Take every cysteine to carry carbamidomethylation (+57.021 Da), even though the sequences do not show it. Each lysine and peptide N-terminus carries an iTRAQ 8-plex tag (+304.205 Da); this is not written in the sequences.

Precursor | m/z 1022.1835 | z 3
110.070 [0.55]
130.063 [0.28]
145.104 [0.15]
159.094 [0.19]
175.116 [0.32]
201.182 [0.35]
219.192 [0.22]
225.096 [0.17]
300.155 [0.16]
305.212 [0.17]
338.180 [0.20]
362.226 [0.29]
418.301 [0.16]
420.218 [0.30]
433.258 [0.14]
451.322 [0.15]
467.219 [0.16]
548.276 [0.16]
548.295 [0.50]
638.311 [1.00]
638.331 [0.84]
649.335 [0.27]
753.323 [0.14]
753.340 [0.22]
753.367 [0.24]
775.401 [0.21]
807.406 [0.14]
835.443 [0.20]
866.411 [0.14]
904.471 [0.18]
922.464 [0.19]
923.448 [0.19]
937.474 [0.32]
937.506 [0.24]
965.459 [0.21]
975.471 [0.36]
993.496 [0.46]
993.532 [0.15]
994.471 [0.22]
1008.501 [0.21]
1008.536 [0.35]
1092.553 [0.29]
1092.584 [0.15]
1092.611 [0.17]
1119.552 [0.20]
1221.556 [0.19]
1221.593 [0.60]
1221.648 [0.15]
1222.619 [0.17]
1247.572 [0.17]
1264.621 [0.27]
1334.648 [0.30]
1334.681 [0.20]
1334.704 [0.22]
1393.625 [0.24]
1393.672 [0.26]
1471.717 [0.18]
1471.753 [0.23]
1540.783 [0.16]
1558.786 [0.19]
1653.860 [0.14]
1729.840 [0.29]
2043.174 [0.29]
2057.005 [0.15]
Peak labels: 110.070 (imm H), 159.094 (imm W), 175.116 (y1), 225.096 (int. HS), 300.155 (int. AVE), 305.212 (tag ion), 338.180 (int. IHS), 362.226 (b1), 420.218 (y4), 467.219 (int. EIHS), 548.295 (b3), 638.331 (y6), 649.335 (b4), 753.340 (y7), 922.464 (b6), 937.474 (y9), 975.471 (b7-H2O), 993.496 (b7), 1008.501 (y10), 1092.553 (b8), 1119.552 (y11-NH3), 1221.593 (b9), 1247.572 (y12-NH3), 1264.621 (y12), 1334.681 (b10), 1393.672 (y13), 1471.753 (b11), 1540.783 (b12-H2O), 1558.786 (b12), 1653.860 (b13-H2O), 2057.005 (b16)
Leading candidate: GADTWSAVEIHSLEQQAAIDAFSGTR, probability 0.99
Modified residues: only the fixed ones; Elemental formula: C126[13C]7H206N37[15N]O45; Share of listed intensity explained: 54%; Neutral mass: 3063.529 Da; Residues the ladder does not order: A2-D3, W5-S6, A18-I19, A21-F22, S23-T25

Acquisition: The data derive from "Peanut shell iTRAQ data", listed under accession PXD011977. The origin of the sample is Arachis hypogaea. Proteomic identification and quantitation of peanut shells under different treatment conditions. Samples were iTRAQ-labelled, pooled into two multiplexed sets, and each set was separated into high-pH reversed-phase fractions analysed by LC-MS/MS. iTRAQ-labelled peptides pooled, fractionated by high-pH (pH 9.8) reversed-phase HPLC on a Prominence system, fractions analysed on a TripleTOF 5600. Conditions of this sample: run type: fraction series; material: shell; extract: high-pH reversed-phase peptide fraction; itraq channels: mixed treatment conditions. Peptides were produced with trypsin as the protease. Source instrument: TripleTOF 5600.